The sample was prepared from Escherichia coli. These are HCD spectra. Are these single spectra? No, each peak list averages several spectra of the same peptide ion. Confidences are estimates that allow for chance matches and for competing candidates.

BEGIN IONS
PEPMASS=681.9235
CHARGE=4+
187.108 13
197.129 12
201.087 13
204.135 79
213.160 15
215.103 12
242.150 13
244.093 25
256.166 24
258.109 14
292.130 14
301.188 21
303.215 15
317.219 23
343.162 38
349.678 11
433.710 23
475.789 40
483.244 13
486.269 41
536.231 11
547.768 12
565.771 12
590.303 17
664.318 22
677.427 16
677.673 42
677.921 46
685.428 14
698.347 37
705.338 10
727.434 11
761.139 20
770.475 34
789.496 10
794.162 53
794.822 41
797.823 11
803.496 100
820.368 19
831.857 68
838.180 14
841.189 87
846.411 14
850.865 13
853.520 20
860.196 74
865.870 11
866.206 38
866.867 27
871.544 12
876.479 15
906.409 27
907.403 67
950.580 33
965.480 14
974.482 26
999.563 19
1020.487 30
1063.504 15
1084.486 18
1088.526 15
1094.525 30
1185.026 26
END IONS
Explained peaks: 204.135: y_2 +GK; 317.219: y_3 +I; 838.180: y_23(3+); 213.160: b_2 +IV; 770.475: b_21(3+); 803.496: b_22(3+) +V; 841.189: b_23(3+) +I; 860.196: b_24(3+) +G; 187.108: y_2-NH3; 677.427: parent-H2O(4+); 677.673: parent-NH3(4+); 677.921: parent-NH3(4+) M+1
Rank 1: IVIERPAKSIRVTIHTARPGIVIGK, possible, 60%